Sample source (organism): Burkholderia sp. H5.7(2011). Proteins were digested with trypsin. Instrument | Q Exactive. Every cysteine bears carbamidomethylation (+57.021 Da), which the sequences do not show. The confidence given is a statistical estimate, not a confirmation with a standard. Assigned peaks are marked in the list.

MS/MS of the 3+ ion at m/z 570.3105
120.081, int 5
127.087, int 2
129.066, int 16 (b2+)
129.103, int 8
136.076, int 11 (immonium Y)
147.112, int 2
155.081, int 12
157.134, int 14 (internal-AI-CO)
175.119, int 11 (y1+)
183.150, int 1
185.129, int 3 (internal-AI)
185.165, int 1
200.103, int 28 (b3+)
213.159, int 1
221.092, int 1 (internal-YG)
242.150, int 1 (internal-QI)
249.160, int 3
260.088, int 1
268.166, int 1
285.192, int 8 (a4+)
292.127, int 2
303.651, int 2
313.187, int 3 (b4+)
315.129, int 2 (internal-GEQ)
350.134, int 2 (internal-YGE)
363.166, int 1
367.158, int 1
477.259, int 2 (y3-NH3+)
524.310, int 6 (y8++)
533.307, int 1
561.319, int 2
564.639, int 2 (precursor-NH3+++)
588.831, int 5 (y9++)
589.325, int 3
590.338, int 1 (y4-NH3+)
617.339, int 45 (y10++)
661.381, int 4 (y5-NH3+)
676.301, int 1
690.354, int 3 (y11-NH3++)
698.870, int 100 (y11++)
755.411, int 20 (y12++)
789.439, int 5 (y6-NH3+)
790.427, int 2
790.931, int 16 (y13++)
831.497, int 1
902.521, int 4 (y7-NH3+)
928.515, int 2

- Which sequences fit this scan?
  GAAIYGEQIQALYRR (0.99)